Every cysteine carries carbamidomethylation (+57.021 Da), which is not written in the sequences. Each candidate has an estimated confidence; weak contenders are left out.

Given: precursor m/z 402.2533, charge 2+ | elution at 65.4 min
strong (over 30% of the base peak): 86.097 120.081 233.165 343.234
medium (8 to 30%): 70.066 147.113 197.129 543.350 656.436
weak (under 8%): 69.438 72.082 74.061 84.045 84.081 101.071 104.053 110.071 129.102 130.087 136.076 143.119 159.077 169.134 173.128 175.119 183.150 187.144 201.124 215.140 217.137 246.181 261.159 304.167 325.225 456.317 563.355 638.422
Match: FLSIPVK (0.99)
Error: -4.0 ppm; Explained intensity: 92%; Bond coverage: 6 of 6; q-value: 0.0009; Observed mass: 802.492 Da
Ions assigned: 70.066 is immonium P, 72.082 is immonium V, 84.081 is immonium K-NH3, 86.097 is immonium L/I, 120.081 is immonium F, 129.102 is y1-H2O, 130.087 is y1-NH3, 147.113 is y1, 169.134 is internal-PV-CO, 173.128 is internal-LS-CO, 197.129 is internal-PV, 201.124 is internal-LS, 233.165 is a2, 246.181 is y2, 261.159 is b2, 325.225 is y3-H2O, 343.234 is y3, 456.317 is y4, 543.350 is y5, 638.422 is y6-H2O, 656.436 is y6

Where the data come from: The sample was sourced from Methylocystis hydrogenophila. Experimental condition: strain: SC2; material: cells. Protease: trypsin. Data acquired on Q Exactive.